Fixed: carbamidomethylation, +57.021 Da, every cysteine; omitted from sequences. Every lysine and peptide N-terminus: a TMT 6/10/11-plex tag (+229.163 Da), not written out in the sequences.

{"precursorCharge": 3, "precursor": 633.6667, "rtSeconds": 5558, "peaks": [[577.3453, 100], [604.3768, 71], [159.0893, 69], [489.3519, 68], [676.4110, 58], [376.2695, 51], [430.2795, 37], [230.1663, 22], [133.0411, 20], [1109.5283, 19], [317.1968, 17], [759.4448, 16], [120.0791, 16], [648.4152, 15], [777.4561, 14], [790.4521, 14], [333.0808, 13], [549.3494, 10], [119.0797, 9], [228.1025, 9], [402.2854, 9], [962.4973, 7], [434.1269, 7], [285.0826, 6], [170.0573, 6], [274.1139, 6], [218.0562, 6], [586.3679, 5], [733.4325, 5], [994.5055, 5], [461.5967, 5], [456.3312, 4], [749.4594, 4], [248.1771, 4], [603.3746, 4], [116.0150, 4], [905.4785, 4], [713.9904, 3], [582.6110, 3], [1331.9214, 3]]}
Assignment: SIFVTCGDWDLK
Confidence: firm
Calculated monoisotopic mass: 1898.0014 Da; Share of listed intensity explained: 90%; Bonds covered: 11 of 11; Organism: Mus musculus; Measured neutral mass: 1897.978 Da; Stretches of unproven order: none
Peak labels: 376.27: y_1, 489.35: y_2, 604.38: y_3, 790.45: y_4, 905.48: y_5, 962.50: y_6, 317.20: b_1, 430.28: b_2, 577.35: b_3, 676.41: b_4, 777.46: b_5, 994.51: b_7, 1109.53: b_8, 586.37: y_3-H2O, 759.44: b_5-H2O, 402.29: a_2, 549.35: a_3, 648.42: a_4, 749.46: a_5, 218.06: CG internal, 333.08: CGD internal, 434.13: TCGD internal, 120.08: imm. F, 133.04: imm. C(cam), 159.09: imm. W, 230.17: intact tag

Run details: The analysed material came from Mus musculus. The sample: run type: fraction series; material: striatum; mixed conditions: vehicle + L-dopa and sitagliptin + L-dopa; fraction: fraction 11. Peptides were generated by digestion with trypsin. Acquired on Orbitrap Exploris 240 with HCD.